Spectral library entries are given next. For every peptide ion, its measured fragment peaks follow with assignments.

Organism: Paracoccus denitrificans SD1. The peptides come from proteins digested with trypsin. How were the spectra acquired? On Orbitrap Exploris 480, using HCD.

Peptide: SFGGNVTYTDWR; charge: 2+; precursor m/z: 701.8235
97.363 | 9.2
101.071 | 14.6
102.055 | 5.3
110.072 | 8.0
120.081 | 22.2 <Imm-F>
129.103 | 9.9
129.839 | 2.4
136.076 | 18.8 <Imm-Y>
143.118 | 25.6
147.113 | 5.5
155.082 | 11.3
158.092 | 2.6 <y1-NH3>
162.092 | 4.8
169.133 | 5.0
171.113 | 8.8
175.119 | 24.3 <y1>
185.165 | 5.7
197.128 | 6.1
207.113 | 100.0 <a2>
215.139 | 10.5
229.094 | 10.9 <int. GGN>
235.108 | 26.5 <b2>
243.134 | 13.3
254.150 | 5.0
292.129 | 9.8 <b3>
299.173 | 7.7
300.161 | 9.8
328.161 | 5.6 <int. GGNV>
361.198 | 74.9 <y2>
418.171 | 15.1
428.159 | 2.5
430.209 | 4.6
446.167 | 19.1 <b5-NH3>
463.194 | 2.6 <b5>
476.225 | 5.5 <y3>
486.767 | 7.1
517.243 | 2.6
527.224 | 4.9
544.254 | 2.6 <b6-H2O>
545.236 | 6.1 <b6-NH3>
562.262 | 6.6 <b6>
577.272 | 13.0 <y4>
627.812 | 4.8
629.841 | 5.6
638.596 | 2.6
720.783 | 5.2
740.336 | 31.6 <y5>
776.809 | 7.6
777.426 | 3.0
824.359 | 2.4 <y6-NH3>
841.384 | 86.5 <y6>
875.492 | 2.6
901.377 | 2.5
940.450 | 23.7 <y7>
971.513 | 5.6
972.535 | 16.3
973.536 | 22.0
1054.495 | 11.9 <y8>
1055.485 | 5.5
1076.619 | 2.5
1111.512 | 13.5 <y9>
1158.592 | 4.8
1159.604 | 9.6
1168.538 | 56.9 <y10>
Confidence: 99%

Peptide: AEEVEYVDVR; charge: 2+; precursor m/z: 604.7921
84.045 | 6.3 <Imm-E-H2O>
84.081 | 16.8
86.097 | 19.7
86.710 | 4.1
102.055 | 26.9 <Imm-E>
120.081 | 6.9
129.102 | 27.2
136.076 | 12.3 <Imm-Y>
147.112 | 5.9
155.081 | 13.0
158.092 | 5.3 <y1-NH3>
159.076 | 5.0
161.092 | 4.2
173.092 | 77.3 <a2>
174.160 | 8.4
175.119 | 29.0 <y1>
183.113 | 15.7
187.108 | 4.1
191.117 | 4.8
200.139 | 5.2
201.087 | 100.0 <b2>
201.123 | 20.4 <int. EV-CO>
211.108 | 6.2 <int. EV-H2O>
229.118 | 13.1 <int. EV>
233.128 | 4.9
243.133 | 16.6
257.160 | 4.7 <y2-NH3>
259.092 | 8.5 <int. EE>
274.187 | 86.0 <y2>
286.102 | 7.8
304.113 | 10.7
305.182 | 8.6
314.180 | 4.7
330.129 | 53.1 <b3>
331.137 | 5.9
340.151 | 10.1 <int. EEV-H2O>
354.213 | 6.3
354.713 | 7.8
358.161 | 5.5 <int. EEV>
362.210 | 4.3
383.191 | 4.3
389.214 | 19.7 <y3>
401.203 | 5.7 <a4>
402.739 | 5.3
403.241 | 11.2
429.198 | 5.9 <b4>
430.207 | 3.9
445.221 | 5.6
488.282 | 17.0 <y4>
576.295 | 12.2
586.322 | 4.6
587.294 | 6.0
595.821 | 4.3
651.345 | 47.7 <y5>
708.424 | 4.6
762.378 | 7.9 <y6-H2O>
780.387 | 77.4 <y6>
804.481 | 6.8
805.477 | 19.5
879.457 | 34.8 <y7>
989.452 | 4.3
990.486 | 7.7 <y8-H2O>
1008.496 | 31.5 <y8>
1079.553 | 5.0
Confidence: 99%

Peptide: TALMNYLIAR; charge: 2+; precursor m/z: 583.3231
83.270 | 5.0
84.045 | 2.1
84.081 | 3.4
86.097 | 88.9 <Imm-L/I>
87.056 | 1.9 <Imm-N>
97.362 | 6.4
97.831 | 4.5
101.071 | 9.9
104.053 | 10.0 <Imm-M>
110.072 | 6.0
110.396 | 2.2
112.087 | 2.4 <Imm-R-NH3>
120.081 | 6.0
136.076 | 3.8 <Imm-Y>
145.097 | 69.8 <a2>
157.133 | 6.2 <int. AL-CO>
158.092 | 3.9 <y1-NH3>
169.133 | 16.5
173.092 | 100.0 <b2>
173.103 | 2.1
175.119 | 49.6 <y1>
183.149 | 18.1
185.129 | 5.0 <int. AL>
211.144 | 20.7
217.137 | 19.7 <int. LM-CO>
223.108 | 2.0
229.129 | 2.2 <y2-NH3>
241.154 | 10.6
245.132 | 7.8 <int. LM>
246.090 | 5.3 <int. MN>
246.156 | 15.1 <y2>
257.161 | 5.2
268.165 | 4.2 <b3-H2O>
274.185 | 7.3
282.181 | 4.5
286.176 | 43.3 <b3>
310.212 | 21.4
356.230 | 9.2
359.172 | 5.0 <int. LMN>
359.240 | 20.8 <y3>
381.285 | 4.2
391.196 | 4.1 <int. NYL>
409.279 | 6.8
472.324 | 28.5 <y4>
514.236 | 4.0 <b5-NH3>
522.235 | 1.9 <int. LMNY>
562.336 | 1.9
565.382 | 4.7
566.366 | 25.9
635.389 | 33.3 <y5>
683.393 | 5.5
684.387 | 1.9
732.405 | 6.2 <y6-NH3>
732.927 | 4.8
733.425 | 6.6
749.430 | 93.0 <y6>
768.451 | 11.4
824.989 | 2.0
825.486 | 3.8
863.450 | 4.2 <y7-NH3>
880.470 | 96.8 <y7>
891.438 | 5.7
993.553 | 50.6 <y8>
1064.593 | 4.3 <y9>
Confidence: 99%

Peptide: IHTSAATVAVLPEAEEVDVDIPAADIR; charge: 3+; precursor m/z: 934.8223
207.113 | 7.7
227.103 | 13.4 <int. PE>
235.108 | 8.2
288.203 | 43.4 <y2>
298.140 | 16.0 <int. PEA>
318.146 | 7.2
330.130 | 8.0 <int. EAE>
382.208 | 6.6 <b8-H2O++>
391.214 | 6.8 <b8++>
403.230 | 5.9 <y3>
426.731 | 17.8 <b9++>
427.182 | 21.5 <int. PEAE>
476.267 | 6.4 <b10++>
540.264 | 5.6
556.224 | 29.2 <int. PEAEE>
581.304 | 8.0 <b6>
632.328 | 6.6
642.356 | 100.0 <y6>
655.291 | 10.8 <int. PEAEEV>
664.340 | 8.7 <b7-H2O>
669.309 | 6.4
682.353 | 12.9 <b7>
745.404 | 7.7
746.409 | 8.2
755.442 | 36.0 <y7>
763.408 | 19.7 <b8-H2O>
770.319 | 20.1
781.418 | 25.6 <b8>
816.439 | 11.1
817.454 | 7.3
852.456 | 51.1 <b9>
869.396 | 5.3
869.925 | 10.8 <y16++>
870.466 | 61.8 <y8>
883.408 | 11.4
884.423 | 7.3
925.447 | 9.5
951.525 | 77.2 <b10>
969.537 | 23.2 <y9>
983.488 | 7.8
984.403 | 12.6
985.424 | 5.5
1030.580 | 12.1
1031.580 | 19.7
1046.606 | 9.9 <b11-H2O>
1064.610 | 70.4 <b11>
1084.562 | 66.4 <y10>
1097.498 | 9.7
1098.517 | 5.4
1130.630 | 5.8
1183.631 | 27.3 <y11>
1245.673 | 5.5
1275.606 | 5.3
1312.680 | 13.1 <y12>
1359.703 | 5.9
1360.700 | 9.0
1441.710 | 10.5 <y13>
1442.732 | 7.3
1461.739 | 11.1
1462.766 | 6.4
1512.755 | 5.7 <y14>
1513.768 | 6.4 <y14 iso1>
1532.791 | 8.9
1738.857 | 21.3 <y16>
Confidence: 99%

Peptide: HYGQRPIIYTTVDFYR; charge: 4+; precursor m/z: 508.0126
158.092 | 4.3 <y1-NH3>
159.091 | 12.5
169.098 | 6.7
169.133 | 4.6
173.128 | 4.8 <int. TV-CO>
175.119 | 19.5 <y1>
185.164 | 4.2
197.092 | 5.1
201.123 | 14.6 <int. TV>
213.159 | 3.9
214.119 | 11.9
228.134 | 7.2
229.155 | 12.0
235.107 | 17.0 <int. DF-CO>
263.102 | 4.9 <int. DF>
272.175 | 5.0
273.134 | 15.6 <a2>
301.129 | 24.6 <b2>
318.177 | 6.5
321.156 | 9.6 <y2-NH3>
338.182 | 16.7 <y2>
400.198 | 4.1
412.730 | 12.0
422.896 | 3.8
426.728 | 21.1 <b7++>
428.899 | 5.7
446.270 | 5.9
455.918 | 6.1
469.273 | 12.2
483.269 | 50.2 <b8++>
485.250 | 37.9 <y3>
504.256 | 28.2
550.804 | 6.7
557.798 | 4.5
564.801 | 27.2 <b9++>
577.312 | 10.1
583.250 | 3.9 <y4-NH3>
593.317 | 5.2
600.277 | 100.0 <y4>
606.320 | 31.1 <b10-H2O++>
615.326 | 13.1 <b10++>
617.343 | 15.9
634.832 | 6.5
642.393 | 11.7
643.834 | 3.9
647.837 | 17.7
656.843 | 24.5 <b11-H2O++>
665.848 | 7.4 <b11++>
676.378 | 6.6
699.346 | 23.5 <y5>
740.360 | 6.2
740.865 | 7.9
786.358 | 5.1
797.908 | 5.8
800.382 | 7.4
801.400 | 4.1
803.417 | 30.5
828.470 | 6.6
852.445 | 4.8 <b7>
911.508 | 6.7
917.462 | 18.5
965.532 | 5.9 <b8>
1012.562 | 4.4
1074.582 | 4.4
Confidence: 99%